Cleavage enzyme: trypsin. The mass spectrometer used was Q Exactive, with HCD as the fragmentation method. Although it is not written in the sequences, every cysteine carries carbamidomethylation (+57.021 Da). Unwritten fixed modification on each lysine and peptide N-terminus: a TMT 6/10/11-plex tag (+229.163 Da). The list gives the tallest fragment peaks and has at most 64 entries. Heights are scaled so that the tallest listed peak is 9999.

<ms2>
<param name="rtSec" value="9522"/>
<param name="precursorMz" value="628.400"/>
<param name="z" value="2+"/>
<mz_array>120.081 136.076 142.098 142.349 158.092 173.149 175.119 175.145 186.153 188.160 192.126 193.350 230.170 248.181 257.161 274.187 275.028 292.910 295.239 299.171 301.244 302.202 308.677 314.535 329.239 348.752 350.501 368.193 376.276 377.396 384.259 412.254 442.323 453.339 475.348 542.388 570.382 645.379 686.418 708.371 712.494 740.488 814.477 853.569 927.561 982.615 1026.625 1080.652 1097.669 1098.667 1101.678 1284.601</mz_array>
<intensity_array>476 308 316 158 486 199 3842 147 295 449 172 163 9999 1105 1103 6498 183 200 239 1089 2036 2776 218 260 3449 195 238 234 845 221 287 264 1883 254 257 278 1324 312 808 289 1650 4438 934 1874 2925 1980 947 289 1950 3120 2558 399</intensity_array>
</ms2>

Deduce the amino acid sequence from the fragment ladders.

Charge 2+ and m/z 628.400 put the neutral mass of the precursor at 1254.785 Da.

y ions read from the C-terminal end; the starting point is water plus a proton (19.018):
y1 175.119: +156.101 = R
y2 274.187: +99.068 = V
y ion 686.418: +412.231 = a stretch that the mass alone does not identify
y ion 814.477: +128.059 = Q
y ion 927.561: +113.084 = L/I
Step from the last y ion to MH+: 328.23 = V with the terminal +229.16

b series (read from the N-terminus; start 1.007, a proton):
b1 329.239: +328.232 = V with the terminal +229.16
b2 442.323: +113.084 = L/I
b3 570.382: +128.059 = Q
b5 740.488: +170.106 = a gap, perhaps A + V, or G + L/I
b6 853.569: +113.081 = L/I
b7 982.615: +129.046 = E
From: last b ion; to: whole peptide (MH+ - H2O); difference: 255.17 = a gap, perhaps R + V

Reading, N- to C-terminus: VLQ<170.106>LEVR (unresolved stretches are given as masses). Any L could be I.

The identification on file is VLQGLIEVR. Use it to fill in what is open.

GL weighs 170.106, for the gap of 170.106.
Total: 1254.786 Da calculated, 1254.785 Da from the precursor.

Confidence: 99%
Assignments: y1 = 175.119, y2 = 274.187, y6 = 686.418, y7 = 814.477, y8 = 927.561, b1 = 329.239, b2 = 442.323, b3 = 570.382, b5 = 740.488, b6 = 853.569, b7 = 982.615, y1-NH3 = 158.092, y2-NH3 = 257.161, a1 = 301.244, a3 = 542.388, a5 = 712.494, int(LQG) = 299.171, int(LQGL) = 412.254, intact tag = 230.170